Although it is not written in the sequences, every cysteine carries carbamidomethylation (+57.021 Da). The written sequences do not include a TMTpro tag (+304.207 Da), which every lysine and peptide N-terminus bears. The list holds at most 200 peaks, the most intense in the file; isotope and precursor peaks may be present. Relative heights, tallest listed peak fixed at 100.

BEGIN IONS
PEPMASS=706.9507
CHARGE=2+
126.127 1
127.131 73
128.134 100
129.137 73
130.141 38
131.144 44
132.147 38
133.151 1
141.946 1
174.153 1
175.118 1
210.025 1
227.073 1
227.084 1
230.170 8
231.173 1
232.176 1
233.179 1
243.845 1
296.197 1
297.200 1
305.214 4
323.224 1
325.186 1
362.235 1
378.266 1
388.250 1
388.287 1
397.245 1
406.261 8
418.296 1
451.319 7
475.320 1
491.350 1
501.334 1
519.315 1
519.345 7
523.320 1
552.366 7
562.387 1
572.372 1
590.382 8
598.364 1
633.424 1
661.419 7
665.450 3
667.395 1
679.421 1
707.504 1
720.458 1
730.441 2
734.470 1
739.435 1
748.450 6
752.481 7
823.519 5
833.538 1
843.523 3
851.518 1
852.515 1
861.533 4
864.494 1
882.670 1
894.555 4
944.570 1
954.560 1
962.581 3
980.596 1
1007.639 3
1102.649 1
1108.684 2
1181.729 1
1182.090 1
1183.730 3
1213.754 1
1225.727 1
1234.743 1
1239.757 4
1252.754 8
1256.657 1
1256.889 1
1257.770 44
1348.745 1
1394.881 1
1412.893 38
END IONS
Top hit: TLAASLTK
Reliability: very high
Alternative assignments: none close
Mods: only the fixed ones
Formula: C51[13C]14H115N11[15N]4O18
Precursor error: -1.9 ppm
Intensity explained: 84%
Backbone bonds with an ion: 7 of 7
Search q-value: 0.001
Precursor neutral mass: 1411.887 Da
What each peak is: 126.127 = reporter ion, 127.131 = reporter ion, 128.134 = reporter ion, 129.137 = reporter ion, 130.141 = reporter ion, 131.144 = reporter ion, 132.147 = reporter ion, 133.151 = reporter ion, 305.214 = cleaved tag, 378.266 = a1, 406.261 = b1, 451.319 = y1, 491.350 = a2, 501.334 = b2-H2O, 519.345 = b2, 552.366 = y2, 562.387 = a3, 572.372 = b3-H2O, 590.382 = b3, 633.424 = a4, 661.419 = b4, 665.450 = y3, 720.458 = a5, 730.441 = b5-H2O, 734.470 = y4-H2O, 748.450 = b5, 752.481 = y4, 823.519 = y5, 833.538 = a6, 843.523 = b6-H2O, 861.533 = b6, 894.555 = y6, 944.570 = b7-H2O, 962.581 = b7, 1007.639 = y7, 1412.893 = p

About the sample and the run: Protein cleavage by trypsin. Spectrometer: Orbitrap Exploris 480. The software merged each recognised isotope cluster into one peak at charge 1.